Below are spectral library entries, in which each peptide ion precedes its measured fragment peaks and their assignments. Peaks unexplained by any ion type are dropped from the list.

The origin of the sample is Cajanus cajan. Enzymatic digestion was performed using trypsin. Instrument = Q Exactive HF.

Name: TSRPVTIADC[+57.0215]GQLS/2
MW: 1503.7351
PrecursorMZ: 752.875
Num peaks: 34
133.043 134 imm C(cam)
169.133 40 internal PV-CO
186.088 105 internal GQ
197.129 131 internal PV
201.124 56 y2-H2O
218.060 62 internal C[+57.0215]G
219.134 166 y2
276.065 207 internal DC[+57.0215]
299.172 34 internal GQL
300.155 36 internal IAD
345.188 214 b3
346.118 271 internal C[+57.0215]GQ
347.101 92 internal ADC[+57.0215]
369.218 43 b7-H2O²⁺
378.225 46 b7²⁺
413.743 41 b8²⁺
461.145 105 internal DC[+57.0215]GQ
471.258 107 b9²⁺
513.315 102 a5
541.310 218 b5
551.277 36 b10²⁺
624.347 101 b6-H2O
642.356 253 b6
727.446 335 a7
737.431 38 b7-H2O
755.441 576 b7
798.485 158 a8
826.478 508 b8
941.506 999 b9
1101.534 129 b10
1130.560 62 a11
1158.560 240 b11
1258.617 308 a12
1286.617 438 b12
Certainty: firm, 99%

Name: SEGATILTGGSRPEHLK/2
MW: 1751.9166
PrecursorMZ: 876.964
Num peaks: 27
147.113 86 y1
189.087 93 a2
217.082 105 b2
230.114 86 internal GAT
260.197 130 y2
274.103 269 b3
345.140 107 b4
397.254 85 y3
428.177 244 b5-H2O
446.187 133 b5
541.260 240 b6-H2O
597.835 84 y11²⁺
623.350 114 y5
704.898 131 y13²⁺
747.368 115 b15²⁺
768.928 126 y15²⁺
867.961 139 parent-H2O²⁺
923.502 133 y8
980.527 591 y9
1063.559 45 y10-H2O
1081.575 999 y10
1130.579 52 b12
1194.658 971 y11
1307.740 311 y12
1356.675 149 b14
1408.796 170 y13
1536.848 45 y15
Certainty: firm, 99%

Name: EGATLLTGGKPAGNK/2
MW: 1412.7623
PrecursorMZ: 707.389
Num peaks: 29
130.086 110 y1-NH3
147.113 148 y1
187.071 94 b2
187.145 115 internal TL-CO
215.139 112 internal TL
230.114 51 a3
258.108 37 b3
340.162 49 internal PAGN
341.145 446 b4-H2O
343.197 41 internal GATL
344.192 45 internal TGGK
359.156 106 b4
415.231 53 y9²⁺
444.247 44 a5
454.229 288 b5-H2O
469.242 112 y5-NH3
472.239 101 b5
486.267 999 y5
567.314 54 b6-H2O
614.362 45 y6
671.384 63 y7
728.405 541 y8
811.441 48 y9-H2O
829.452 898 y9
924.531 53 y10-H2O
925.515 55 y10-NH3
942.535 619 y10
1055.623 178 y11
1156.666 46 y12
Certainty: firm, 99%